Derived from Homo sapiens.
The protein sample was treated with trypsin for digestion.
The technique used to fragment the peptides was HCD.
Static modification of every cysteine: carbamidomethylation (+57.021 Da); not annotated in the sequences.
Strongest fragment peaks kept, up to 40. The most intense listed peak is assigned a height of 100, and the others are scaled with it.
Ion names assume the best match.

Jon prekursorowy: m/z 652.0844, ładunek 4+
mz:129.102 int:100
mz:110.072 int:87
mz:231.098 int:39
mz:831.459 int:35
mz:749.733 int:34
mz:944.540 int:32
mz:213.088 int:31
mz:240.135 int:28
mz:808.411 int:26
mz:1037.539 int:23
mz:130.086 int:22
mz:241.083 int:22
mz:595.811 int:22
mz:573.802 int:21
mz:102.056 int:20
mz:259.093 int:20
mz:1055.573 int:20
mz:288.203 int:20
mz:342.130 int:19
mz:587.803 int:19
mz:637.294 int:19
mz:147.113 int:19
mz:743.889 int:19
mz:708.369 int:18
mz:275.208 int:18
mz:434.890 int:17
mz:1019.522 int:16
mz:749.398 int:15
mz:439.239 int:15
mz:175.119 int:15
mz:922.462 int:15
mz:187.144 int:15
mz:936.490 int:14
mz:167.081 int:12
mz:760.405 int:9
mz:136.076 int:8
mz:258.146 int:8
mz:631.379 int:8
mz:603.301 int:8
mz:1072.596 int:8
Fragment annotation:
y1 +K 147.113
y2 +K 275.208
y5 +LNE 631.379
y7 +AE 831.459
y8 +L 944.540
y9 +Q 1072.596
y20+++ 749.398
b2 +EE 259.093
y1-H2O 129.102
y1-NH3 130.086
y9-NH3 1055.573
y18-H2O++ 1037.539
b2-H2O 241.083
b3-H2O 342.130
a1 102.056
a2 231.098
internal-EK-H2O 240.135
internal-EK 258.146
internal-PGQR 439.239
immonium H 110.072
y20+++ M+1 749.733
Leading candidate: EETPGQRPAVTETHQLAELNEKK (prob. 90%)
Modified residues: none
Molecular formula: C110H181N33O40
Matched intensity: 65%
Source protein: Serine/arginine repetitive matrix protein 2 (SRRM2, Q9UQ35)
Position in protein: 109-131
Order taken from the database: P4-H14, A17-E18, L19-E21